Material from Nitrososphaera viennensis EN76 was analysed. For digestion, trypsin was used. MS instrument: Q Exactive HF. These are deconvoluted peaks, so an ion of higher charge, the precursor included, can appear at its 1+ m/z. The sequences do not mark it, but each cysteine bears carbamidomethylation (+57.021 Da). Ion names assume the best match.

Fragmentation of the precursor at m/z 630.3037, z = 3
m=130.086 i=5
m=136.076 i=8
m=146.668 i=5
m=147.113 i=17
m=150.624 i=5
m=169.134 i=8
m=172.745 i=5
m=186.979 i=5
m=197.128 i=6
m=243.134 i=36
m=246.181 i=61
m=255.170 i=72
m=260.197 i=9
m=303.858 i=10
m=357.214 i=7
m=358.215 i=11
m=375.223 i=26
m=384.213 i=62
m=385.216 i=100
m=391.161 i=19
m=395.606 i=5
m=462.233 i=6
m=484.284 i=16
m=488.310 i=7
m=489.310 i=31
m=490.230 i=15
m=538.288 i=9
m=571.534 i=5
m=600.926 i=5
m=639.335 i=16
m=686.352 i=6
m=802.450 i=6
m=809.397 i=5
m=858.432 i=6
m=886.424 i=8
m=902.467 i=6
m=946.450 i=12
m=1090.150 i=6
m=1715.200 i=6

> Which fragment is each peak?
147.113,y1
260.197,y2
375.223,y3
538.288,y4
639.335,y5
946.450,y8
391.161,b3
490.230,b4
686.352,b6
130.086,y1-NH3
357.214,y3-H2O
462.233,a4
136.076,imm Y

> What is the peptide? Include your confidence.
FDQVPVAADGSYTYDLK (99%)